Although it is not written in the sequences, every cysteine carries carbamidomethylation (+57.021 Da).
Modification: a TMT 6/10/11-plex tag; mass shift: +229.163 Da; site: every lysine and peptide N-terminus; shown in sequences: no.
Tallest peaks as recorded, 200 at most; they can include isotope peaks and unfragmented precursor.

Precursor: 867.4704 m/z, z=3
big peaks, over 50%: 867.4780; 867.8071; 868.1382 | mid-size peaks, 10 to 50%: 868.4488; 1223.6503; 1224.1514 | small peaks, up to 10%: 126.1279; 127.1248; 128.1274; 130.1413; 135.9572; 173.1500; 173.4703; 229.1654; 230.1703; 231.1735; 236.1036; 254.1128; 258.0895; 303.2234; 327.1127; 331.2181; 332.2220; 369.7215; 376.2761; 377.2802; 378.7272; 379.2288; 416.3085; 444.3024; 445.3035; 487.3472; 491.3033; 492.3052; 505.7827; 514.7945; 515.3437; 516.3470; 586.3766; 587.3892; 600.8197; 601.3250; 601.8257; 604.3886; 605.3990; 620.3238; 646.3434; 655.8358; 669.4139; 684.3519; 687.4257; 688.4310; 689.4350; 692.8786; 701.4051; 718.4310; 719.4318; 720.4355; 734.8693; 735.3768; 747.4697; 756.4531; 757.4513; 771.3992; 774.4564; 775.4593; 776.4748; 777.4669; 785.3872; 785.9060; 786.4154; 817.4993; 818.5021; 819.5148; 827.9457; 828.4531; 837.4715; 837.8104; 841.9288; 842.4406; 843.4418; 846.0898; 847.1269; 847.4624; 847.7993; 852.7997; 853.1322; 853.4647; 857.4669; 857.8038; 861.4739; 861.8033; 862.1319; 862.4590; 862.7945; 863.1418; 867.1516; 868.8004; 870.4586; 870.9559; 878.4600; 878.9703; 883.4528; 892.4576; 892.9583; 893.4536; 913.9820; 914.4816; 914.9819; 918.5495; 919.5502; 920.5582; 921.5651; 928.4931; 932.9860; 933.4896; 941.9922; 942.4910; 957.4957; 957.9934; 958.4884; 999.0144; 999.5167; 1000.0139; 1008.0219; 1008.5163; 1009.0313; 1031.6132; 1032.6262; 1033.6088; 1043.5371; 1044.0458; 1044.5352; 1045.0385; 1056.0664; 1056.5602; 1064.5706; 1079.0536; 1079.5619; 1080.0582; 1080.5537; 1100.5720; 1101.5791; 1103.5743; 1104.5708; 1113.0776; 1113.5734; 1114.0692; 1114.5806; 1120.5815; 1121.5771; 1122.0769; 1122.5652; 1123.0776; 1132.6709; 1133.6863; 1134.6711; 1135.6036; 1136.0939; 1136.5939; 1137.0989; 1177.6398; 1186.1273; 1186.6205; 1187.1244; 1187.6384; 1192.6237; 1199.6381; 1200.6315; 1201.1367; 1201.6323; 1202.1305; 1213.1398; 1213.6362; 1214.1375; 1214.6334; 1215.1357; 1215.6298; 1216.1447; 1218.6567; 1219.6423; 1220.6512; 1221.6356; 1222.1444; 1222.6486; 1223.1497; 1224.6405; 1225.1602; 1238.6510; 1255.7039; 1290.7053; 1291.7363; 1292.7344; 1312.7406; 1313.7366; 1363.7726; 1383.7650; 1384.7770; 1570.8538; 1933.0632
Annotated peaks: nothing assigned
Leading candidate: no reliable match
Observed mass: 2599.389 Da

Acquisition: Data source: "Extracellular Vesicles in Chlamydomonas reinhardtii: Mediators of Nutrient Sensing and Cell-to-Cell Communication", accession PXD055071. The sample derives from Chlamydomonas reinhardtii. Sample conditions: material: extracellular vesicles from culture medium. Protein cleavage by trypsin. The mass spectrometer used was Orbitrap Fusion, with HCD as the fragmentation method.